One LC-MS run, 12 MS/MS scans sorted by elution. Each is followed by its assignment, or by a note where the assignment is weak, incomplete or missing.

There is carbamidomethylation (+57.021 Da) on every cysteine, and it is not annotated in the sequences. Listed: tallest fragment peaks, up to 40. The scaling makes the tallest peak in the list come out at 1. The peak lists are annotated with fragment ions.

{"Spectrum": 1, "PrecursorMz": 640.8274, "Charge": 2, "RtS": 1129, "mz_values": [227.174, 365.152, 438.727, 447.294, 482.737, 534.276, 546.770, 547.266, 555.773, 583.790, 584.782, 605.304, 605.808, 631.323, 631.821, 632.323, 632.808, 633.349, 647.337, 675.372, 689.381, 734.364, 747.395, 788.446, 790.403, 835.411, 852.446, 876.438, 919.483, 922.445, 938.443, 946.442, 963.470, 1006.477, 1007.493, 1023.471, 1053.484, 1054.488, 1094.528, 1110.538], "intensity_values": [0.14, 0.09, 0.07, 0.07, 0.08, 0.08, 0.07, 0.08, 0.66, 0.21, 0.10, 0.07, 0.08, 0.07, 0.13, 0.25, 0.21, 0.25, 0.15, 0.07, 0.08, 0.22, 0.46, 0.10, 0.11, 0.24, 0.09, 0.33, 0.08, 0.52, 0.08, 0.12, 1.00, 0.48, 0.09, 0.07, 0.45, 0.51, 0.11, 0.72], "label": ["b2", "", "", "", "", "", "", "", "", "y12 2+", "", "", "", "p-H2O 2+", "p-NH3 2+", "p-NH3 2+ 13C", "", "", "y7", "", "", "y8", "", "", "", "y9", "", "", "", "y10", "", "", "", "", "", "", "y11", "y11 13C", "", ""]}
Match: LLMSTSGTTGSPK with an M+1 precursor - 0.90

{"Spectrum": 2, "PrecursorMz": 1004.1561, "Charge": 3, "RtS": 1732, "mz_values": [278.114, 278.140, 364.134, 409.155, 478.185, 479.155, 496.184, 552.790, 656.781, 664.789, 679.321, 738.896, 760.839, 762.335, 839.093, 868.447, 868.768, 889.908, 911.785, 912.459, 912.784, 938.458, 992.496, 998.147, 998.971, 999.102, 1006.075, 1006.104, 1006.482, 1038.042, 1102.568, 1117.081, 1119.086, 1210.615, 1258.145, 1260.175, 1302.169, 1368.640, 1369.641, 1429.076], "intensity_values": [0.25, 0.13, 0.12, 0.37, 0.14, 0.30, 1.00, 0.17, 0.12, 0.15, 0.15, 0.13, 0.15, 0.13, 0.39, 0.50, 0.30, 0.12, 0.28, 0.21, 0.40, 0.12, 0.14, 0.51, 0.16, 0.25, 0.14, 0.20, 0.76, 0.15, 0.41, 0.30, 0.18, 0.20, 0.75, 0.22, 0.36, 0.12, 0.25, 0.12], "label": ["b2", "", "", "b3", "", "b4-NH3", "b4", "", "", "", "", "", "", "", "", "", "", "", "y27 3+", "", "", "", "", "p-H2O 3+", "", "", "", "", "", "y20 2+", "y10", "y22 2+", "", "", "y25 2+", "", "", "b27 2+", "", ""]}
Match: YNMSPGQGTEATISVTGTLPN[+0.9840]GDKVTDKK - 0.70

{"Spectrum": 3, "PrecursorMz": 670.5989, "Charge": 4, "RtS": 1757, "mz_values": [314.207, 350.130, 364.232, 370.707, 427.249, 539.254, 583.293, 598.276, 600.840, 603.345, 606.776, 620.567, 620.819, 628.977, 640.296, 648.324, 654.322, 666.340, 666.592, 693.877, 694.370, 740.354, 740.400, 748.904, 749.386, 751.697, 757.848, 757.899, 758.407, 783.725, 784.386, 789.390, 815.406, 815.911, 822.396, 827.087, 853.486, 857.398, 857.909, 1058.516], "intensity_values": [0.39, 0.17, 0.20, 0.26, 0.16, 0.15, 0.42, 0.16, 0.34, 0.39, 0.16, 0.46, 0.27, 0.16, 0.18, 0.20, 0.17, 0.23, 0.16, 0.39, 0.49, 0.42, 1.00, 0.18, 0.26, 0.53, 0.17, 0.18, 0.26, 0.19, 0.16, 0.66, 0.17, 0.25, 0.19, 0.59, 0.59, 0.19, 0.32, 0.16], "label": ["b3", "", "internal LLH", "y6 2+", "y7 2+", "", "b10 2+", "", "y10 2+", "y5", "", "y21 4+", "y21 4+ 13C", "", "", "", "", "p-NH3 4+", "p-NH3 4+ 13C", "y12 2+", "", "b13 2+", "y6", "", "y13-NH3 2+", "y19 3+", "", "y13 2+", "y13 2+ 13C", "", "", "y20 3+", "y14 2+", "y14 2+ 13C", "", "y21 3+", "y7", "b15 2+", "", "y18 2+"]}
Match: SILLHKEDNN[+0.9840]QADYAIIHNTLQK - 0.85 / SILLHKEDN[+0.9840]NQADYAIIHNTLQK - 0.10
Too few site-determining ions to place the modification firmly.

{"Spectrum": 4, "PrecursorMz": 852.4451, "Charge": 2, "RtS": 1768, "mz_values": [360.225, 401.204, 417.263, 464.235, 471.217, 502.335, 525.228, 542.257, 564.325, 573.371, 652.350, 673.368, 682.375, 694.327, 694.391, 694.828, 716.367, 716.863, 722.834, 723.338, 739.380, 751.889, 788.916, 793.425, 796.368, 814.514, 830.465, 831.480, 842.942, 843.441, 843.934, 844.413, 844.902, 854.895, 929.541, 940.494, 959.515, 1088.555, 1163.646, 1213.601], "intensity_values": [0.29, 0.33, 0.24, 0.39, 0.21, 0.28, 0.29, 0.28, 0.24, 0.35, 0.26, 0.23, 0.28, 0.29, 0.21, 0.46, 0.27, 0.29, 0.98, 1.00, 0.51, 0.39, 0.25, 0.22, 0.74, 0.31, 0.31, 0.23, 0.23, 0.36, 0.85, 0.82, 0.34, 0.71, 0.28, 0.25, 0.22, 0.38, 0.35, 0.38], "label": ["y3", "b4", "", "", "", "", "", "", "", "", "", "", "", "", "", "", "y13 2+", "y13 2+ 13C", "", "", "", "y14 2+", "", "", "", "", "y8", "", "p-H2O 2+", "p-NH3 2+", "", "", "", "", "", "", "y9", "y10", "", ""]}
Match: SIAETLEEGGDKIVNK with an M+1 precursor - 0.90

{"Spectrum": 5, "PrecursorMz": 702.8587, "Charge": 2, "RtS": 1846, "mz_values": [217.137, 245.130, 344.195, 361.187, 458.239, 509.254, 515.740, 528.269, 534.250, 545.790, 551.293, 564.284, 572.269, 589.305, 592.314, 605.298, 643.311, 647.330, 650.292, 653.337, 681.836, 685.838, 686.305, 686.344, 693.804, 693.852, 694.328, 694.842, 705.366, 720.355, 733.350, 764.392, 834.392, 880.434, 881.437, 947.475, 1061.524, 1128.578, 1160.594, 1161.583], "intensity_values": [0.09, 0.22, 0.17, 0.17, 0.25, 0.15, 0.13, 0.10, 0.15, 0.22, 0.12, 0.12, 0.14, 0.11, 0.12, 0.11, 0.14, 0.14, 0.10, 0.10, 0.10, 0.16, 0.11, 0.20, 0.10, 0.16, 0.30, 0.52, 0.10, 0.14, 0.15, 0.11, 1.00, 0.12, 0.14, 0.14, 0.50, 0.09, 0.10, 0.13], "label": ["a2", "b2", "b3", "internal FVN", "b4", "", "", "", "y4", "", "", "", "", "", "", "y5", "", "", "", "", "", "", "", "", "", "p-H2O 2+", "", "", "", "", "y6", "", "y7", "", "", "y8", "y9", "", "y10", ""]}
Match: PFVNITQAETER - 0.99

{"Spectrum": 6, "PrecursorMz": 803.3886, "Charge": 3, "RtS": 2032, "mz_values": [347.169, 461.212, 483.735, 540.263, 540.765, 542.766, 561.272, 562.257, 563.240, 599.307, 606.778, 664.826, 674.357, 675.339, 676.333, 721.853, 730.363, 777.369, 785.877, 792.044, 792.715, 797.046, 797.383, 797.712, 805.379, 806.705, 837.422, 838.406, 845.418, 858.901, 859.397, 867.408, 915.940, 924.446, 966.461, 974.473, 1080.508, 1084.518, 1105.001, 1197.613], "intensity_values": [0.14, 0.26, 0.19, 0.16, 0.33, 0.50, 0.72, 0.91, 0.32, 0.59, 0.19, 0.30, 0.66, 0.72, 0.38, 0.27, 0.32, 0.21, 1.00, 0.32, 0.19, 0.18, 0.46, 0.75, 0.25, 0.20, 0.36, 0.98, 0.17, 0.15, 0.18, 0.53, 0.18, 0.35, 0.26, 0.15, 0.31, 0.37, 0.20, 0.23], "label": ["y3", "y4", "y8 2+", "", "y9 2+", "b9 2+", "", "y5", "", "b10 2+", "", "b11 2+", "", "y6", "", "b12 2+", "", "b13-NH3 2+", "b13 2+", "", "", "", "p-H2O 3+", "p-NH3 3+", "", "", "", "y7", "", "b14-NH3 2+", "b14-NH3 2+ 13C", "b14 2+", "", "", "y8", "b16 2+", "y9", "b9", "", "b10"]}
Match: IVLRDENDELMNQYLTNN[+0.9840]GR - 0.85

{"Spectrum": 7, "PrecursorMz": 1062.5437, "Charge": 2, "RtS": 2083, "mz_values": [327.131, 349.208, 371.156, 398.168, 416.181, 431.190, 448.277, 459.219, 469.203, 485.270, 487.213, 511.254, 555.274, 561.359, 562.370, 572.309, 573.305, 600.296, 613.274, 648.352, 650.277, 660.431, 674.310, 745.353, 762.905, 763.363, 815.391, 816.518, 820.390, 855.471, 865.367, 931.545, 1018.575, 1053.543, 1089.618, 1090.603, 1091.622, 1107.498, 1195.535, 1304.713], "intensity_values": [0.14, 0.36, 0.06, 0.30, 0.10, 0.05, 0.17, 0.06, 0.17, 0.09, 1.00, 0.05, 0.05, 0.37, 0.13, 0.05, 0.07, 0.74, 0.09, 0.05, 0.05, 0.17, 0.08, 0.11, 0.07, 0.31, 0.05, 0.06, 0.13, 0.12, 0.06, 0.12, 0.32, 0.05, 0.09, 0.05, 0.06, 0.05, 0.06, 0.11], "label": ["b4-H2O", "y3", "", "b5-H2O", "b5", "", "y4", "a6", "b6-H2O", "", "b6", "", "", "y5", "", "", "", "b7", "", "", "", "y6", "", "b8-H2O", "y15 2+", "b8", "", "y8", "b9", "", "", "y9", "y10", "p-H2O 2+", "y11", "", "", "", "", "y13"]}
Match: DAASAAIYGSQASN[+0.9840]GVVLVTTK - 0.99

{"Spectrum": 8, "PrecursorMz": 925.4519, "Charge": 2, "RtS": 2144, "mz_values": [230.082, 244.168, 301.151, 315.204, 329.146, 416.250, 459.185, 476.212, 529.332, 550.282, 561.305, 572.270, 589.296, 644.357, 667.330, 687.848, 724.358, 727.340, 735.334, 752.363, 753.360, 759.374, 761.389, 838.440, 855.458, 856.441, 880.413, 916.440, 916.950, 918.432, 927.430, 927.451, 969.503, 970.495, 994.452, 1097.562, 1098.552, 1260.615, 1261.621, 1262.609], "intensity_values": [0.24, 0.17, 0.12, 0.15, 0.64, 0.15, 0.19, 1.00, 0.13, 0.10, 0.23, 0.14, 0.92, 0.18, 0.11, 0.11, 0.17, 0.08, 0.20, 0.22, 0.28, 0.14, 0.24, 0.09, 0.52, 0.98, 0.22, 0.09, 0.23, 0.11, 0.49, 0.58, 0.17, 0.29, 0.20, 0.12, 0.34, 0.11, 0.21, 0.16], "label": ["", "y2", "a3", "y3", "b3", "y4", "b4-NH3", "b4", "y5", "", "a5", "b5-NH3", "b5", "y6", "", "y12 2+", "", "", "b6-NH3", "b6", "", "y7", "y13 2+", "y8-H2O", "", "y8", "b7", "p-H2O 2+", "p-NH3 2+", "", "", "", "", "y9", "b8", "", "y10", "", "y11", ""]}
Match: DNVFLYQNPN[+0.9840]DLTAPK - 0.70 / DNVFLYQN[+0.9840]PNDLTAPK - 0.20
Too few site-determining ions to place the modification firmly.

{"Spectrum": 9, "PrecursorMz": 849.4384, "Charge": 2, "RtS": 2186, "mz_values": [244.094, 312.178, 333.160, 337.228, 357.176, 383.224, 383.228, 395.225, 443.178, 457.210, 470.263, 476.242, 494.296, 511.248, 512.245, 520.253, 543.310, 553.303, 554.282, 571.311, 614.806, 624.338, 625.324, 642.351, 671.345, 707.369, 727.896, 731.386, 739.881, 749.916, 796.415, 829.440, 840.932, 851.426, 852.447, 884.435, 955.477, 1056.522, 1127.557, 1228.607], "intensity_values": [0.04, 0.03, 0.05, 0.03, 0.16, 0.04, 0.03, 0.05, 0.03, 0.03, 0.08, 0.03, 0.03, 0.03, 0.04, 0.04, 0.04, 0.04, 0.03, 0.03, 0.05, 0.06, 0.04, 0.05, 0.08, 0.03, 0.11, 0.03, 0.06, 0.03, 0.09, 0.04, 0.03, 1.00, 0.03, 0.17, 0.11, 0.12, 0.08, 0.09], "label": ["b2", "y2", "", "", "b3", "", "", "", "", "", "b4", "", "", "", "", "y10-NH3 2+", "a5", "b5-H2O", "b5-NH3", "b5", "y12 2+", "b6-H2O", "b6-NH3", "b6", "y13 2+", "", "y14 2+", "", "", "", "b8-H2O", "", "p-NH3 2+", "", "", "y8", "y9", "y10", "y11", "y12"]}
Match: N[+0.9840]QLLTATAGEAIMAHR - 0.55 / NQ[+0.9840]LLTATAGEAIMAHR - 0.40
Too few site-determining ions to place the modification firmly.

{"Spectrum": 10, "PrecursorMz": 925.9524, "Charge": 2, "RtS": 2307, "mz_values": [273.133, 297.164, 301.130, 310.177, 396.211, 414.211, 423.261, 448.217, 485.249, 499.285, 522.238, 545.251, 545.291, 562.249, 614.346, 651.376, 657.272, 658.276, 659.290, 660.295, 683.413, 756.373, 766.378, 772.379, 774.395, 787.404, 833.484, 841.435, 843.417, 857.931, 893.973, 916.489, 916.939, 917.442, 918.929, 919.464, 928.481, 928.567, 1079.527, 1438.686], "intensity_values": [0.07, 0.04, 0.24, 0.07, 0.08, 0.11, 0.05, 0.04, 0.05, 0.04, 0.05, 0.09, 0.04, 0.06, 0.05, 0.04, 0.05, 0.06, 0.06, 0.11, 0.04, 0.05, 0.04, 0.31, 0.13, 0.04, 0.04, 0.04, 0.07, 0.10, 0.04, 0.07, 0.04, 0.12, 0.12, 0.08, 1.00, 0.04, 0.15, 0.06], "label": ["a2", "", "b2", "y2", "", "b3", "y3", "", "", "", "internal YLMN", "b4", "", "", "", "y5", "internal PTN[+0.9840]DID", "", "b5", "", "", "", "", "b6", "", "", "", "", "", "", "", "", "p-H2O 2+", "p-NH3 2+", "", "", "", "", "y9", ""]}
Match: HYLMNIPTN[+0.9840]DIDLYK - 0.90

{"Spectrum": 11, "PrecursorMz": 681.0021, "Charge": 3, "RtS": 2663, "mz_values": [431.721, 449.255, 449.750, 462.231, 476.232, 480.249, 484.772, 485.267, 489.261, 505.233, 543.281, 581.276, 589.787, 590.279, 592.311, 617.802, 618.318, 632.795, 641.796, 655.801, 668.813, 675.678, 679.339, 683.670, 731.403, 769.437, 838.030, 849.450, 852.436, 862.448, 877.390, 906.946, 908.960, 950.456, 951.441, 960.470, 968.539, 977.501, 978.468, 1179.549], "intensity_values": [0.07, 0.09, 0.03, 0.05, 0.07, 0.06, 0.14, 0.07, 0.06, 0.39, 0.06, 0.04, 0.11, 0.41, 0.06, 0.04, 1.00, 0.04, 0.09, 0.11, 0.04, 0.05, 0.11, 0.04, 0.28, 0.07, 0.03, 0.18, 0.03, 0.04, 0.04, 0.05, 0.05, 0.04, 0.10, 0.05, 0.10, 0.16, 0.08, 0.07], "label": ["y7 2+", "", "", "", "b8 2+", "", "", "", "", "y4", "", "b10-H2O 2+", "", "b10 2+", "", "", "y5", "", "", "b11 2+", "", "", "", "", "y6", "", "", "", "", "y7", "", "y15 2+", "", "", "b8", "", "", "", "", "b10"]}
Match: LDEVDHQ[+0.9840]ILDMLIDNTR - 0.80

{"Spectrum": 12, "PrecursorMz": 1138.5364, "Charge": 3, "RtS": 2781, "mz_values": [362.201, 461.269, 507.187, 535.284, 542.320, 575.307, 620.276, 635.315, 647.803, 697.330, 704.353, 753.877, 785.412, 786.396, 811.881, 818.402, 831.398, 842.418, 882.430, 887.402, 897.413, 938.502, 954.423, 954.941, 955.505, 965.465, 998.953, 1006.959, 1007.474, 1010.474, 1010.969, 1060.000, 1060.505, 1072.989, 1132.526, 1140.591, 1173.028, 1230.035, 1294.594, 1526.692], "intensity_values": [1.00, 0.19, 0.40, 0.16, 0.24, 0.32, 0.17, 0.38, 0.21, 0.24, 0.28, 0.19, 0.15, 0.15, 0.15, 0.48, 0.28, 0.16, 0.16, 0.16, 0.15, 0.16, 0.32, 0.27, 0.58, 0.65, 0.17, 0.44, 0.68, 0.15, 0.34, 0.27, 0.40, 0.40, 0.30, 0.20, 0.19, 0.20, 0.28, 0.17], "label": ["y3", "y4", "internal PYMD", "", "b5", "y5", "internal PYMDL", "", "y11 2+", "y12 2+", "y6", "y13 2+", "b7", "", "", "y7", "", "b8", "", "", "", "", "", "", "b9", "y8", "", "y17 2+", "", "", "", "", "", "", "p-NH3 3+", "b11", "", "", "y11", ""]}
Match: VSLLEDQGINAEMPYMDLVDDVFNENVTNK with an M+1 precursor - 0.98

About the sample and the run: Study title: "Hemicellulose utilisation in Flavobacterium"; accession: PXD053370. This sample is of Flavobacterium sp. F52 origin. Sample conditions: strain: DSM2064 (UW101); material: whole cells; medium: minimal A medium with xyloglucan. The protease used was trypsin. The spectra were recorded on Orbitrap Fusion.